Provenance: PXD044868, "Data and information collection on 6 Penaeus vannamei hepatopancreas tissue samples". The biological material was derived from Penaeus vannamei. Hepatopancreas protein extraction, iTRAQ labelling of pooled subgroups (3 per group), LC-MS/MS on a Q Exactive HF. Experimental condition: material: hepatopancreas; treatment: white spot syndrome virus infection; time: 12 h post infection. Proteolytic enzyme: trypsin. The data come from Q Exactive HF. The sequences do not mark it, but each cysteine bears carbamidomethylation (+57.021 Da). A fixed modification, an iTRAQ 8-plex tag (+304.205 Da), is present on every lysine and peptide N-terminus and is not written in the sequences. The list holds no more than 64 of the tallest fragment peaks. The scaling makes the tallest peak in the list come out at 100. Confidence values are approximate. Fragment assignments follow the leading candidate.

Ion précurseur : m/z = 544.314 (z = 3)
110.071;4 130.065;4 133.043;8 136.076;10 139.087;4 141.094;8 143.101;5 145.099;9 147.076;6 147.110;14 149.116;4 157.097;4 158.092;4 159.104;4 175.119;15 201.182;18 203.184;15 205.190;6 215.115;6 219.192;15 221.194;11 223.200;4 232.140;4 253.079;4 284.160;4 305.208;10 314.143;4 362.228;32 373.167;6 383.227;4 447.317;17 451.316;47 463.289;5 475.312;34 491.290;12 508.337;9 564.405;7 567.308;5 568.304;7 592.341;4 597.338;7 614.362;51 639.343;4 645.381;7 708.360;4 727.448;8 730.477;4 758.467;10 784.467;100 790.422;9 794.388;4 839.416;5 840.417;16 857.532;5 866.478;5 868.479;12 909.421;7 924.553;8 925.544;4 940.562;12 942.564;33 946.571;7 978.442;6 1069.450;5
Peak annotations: 136.076 imm(Y), 451.316 y(1), 508.337 y(2), 790.422 b(5)
Peptide call: AEGVEYAVGK (0.90)
PTMs: only the fixed ones | Bond coverage: 3 of 9 | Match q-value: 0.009 | Organism: Penaeus vannamei | Neutral mass: 1629.920 Da